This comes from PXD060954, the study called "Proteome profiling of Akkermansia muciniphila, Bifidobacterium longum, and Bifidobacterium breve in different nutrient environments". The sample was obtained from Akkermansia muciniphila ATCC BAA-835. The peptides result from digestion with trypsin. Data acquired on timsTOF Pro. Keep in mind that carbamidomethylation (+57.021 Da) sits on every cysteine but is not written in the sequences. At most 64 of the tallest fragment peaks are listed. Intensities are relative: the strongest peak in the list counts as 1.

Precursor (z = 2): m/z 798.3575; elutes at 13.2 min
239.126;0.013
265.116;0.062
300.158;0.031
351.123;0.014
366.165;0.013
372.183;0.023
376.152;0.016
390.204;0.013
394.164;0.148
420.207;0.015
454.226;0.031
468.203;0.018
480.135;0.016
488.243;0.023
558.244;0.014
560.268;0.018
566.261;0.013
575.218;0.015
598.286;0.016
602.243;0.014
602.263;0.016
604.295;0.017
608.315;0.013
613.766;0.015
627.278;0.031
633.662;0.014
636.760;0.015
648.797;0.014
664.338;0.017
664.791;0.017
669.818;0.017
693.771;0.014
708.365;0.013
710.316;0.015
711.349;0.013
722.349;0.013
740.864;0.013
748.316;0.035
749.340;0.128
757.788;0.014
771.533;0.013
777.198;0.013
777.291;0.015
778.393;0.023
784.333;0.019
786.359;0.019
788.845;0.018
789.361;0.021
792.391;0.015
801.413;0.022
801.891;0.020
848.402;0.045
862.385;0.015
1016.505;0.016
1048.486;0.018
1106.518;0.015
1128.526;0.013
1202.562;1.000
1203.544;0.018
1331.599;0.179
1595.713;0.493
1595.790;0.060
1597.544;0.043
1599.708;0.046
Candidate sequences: {"TYEPGAEVSSDLGDR": "90%"}
Modified residues: none | Molecular formula: C66H102N18O28 | Theoretical neutral mass: 1594.7111 Da | Error: -6.7 ppm | Cleavages seen: 5 of 14 | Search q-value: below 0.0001 | From protein: Sulfatase (Amuc_0451, B2UNH7) | Residues: 652-666 | Protein's organism: Akkermansia muciniphila | Measured neutral mass: 1594.700 Da
Marked peaks:
265.116	b2+
366.165	a3+
376.152	b3-H2O+
394.164	b3+
454.226	internal PGAEV
558.244	y5-NH3+
748.316	b7+
749.340	y7+
789.361	p-H2O++
848.402	y8+
1048.486	y10+
1202.562	y12+
1331.599	y13+
1595.713	p+